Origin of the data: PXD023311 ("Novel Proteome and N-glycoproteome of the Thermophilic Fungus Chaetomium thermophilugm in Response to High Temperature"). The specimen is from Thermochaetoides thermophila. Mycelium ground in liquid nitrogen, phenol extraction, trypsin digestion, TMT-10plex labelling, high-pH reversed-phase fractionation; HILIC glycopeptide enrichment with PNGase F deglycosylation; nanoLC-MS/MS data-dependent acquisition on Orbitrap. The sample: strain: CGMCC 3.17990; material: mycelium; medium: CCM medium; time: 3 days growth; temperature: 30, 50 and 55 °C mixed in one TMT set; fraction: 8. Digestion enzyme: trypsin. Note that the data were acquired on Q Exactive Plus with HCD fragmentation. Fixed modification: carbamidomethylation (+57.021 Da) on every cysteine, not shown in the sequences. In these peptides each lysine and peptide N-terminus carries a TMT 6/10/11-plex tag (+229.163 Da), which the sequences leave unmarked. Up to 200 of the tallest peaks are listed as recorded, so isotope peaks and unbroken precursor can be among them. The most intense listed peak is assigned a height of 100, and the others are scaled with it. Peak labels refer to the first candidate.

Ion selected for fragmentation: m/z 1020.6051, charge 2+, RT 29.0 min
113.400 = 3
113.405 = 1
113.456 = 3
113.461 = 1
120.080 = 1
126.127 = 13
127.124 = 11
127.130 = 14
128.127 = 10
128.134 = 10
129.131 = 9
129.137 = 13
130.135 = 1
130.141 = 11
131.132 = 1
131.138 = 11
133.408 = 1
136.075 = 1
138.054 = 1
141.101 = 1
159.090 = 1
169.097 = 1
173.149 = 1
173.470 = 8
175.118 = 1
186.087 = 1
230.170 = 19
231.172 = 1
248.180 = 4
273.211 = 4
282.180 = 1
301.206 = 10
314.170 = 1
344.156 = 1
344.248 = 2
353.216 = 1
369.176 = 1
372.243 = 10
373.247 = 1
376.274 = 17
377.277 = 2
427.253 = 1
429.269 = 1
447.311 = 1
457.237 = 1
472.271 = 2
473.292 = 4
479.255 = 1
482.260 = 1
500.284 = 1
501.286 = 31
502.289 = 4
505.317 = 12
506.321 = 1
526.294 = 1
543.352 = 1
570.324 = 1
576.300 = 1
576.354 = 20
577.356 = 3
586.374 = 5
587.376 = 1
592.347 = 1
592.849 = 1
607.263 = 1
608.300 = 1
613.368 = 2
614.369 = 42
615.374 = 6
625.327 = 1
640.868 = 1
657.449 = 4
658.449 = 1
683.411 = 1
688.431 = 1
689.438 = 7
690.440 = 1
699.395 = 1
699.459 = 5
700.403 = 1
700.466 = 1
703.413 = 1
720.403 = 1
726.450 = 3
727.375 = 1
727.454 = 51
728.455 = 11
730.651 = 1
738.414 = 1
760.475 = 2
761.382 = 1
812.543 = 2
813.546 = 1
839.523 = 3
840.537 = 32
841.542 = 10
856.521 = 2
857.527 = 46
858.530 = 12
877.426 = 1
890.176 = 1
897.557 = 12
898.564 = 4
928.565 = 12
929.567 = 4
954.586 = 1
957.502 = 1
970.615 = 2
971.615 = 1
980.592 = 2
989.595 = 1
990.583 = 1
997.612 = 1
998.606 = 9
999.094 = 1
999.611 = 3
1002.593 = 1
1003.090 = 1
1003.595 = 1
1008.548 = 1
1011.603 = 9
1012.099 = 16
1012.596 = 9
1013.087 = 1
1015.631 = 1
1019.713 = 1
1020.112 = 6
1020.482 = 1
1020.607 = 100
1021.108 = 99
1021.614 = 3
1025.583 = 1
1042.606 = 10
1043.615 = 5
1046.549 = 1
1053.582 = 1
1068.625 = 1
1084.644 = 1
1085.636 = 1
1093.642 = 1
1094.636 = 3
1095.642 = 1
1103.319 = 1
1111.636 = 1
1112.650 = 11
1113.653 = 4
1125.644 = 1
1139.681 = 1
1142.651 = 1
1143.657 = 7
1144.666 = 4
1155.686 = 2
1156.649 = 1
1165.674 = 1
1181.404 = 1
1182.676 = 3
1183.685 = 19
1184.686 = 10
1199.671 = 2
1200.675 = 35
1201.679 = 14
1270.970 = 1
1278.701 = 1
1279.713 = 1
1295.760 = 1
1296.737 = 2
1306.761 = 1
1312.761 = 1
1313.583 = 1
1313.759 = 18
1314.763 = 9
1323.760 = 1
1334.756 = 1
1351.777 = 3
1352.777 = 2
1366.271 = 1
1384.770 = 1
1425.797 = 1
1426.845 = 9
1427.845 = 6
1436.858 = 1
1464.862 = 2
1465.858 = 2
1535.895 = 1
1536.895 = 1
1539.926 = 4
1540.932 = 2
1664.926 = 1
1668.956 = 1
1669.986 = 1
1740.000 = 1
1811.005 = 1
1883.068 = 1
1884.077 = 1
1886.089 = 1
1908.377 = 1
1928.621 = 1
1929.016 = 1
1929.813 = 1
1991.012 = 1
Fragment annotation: y1 376.274, y2 505.317, y3 576.354, y4 689.438, y5 760.475, y6 857.527, y7 928.565, y8 1042.606, y9 1143.657, y10 1200.675, y11 1313.759, y12 1426.845, y13 1539.926, y14 1668.956, y15 1740.000, b1 301.206, b2 372.243, b3 501.286, b4 614.369, b5 727.454, b6 840.537, b7 897.557, b8 998.606, b9 1112.650, b10 1183.685, b12 1351.777, b13 1464.862, b14 1535.895, b15 1664.926, y6-H2O 839.523, y8-NH3 1025.583, y9-H2O 1125.644, y11-H2O 1295.760, y11-NH3 1296.737, b8-H2O 980.592, b9-H2O 1094.636, b10-H2O 1165.674, b12-NH3 1334.756, a1 273.211, a2 344.248, a3 473.292, a4 586.374, a5 699.459, a6 812.543, a8 970.615, a10 1155.686, a13 1436.858, precursor-H2O^2 1011.603, precursor-NH3^2 1012.099, precursor^2 1020.607, internal AP-CO 141.101, internal AP 169.097, internal NA 186.087, internal PAI 282.180, internal AEL 314.170, internal GTNA 344.156, internal APAI 353.216, internal AELL 427.253, internal PAIAE 482.260, tag ion 230.170, tag reporter 126.127, tag reporter 127.124, tag reporter 127.130, tag reporter 128.127, tag reporter 128.134, tag reporter 129.131, tag reporter 129.137, tag reporter 130.135, tag reporter 130.141, tag reporter 131.132, tag reporter 131.138, tag ion iso1 231.172, b2 iso1 373.247, y1 iso1 377.277, b3 iso1 502.289, y2 iso1 506.321, y3 iso1 577.356, a4 iso1 587.376, b4 iso1 615.374, y4 iso1 690.440, a5 iso1 700.466, b5 iso1 728.455, a6 iso1 813.546, b6 iso1 841.542, y6 iso1 858.530, b7 iso1 898.564, y7 iso1 929.567, a8 iso1 971.615, b8 iso1 999.611, precursor-NH3^2 iso1 1012.596, precursor^2 iso1 1021.108, precursor^2 iso2 1021.614, y8 iso1 1043.615, b9-H2O iso1 1095.642, b9 iso1 1113.653, y9 iso1 1144.666, b10 iso1 1184.686, y10 iso1 1201.679, y11 iso1 1314.763, b12 iso1 1352.777, y12 iso1 1427.845, b13 iso1 1465.858, b14 iso1 1536.895, y13 iso1 1540.932
Top hit: AAELLLGTNAPAIAEK - almost certain
Mods: only the fixed ones | Elemental formula: C86[13C]8H160N20[15N]2O27 | Theoretical neutral mass: 2039.2032 Da | Error: -3.7 ppm | Bonds covered: 15 of 15 | From protein: Aspartate aminotransferase (CTHT_0031520, G0S4M3) | Protein positions: 120-135 | Observed mass: 2039.196 Da | Residues the ladder does not order: none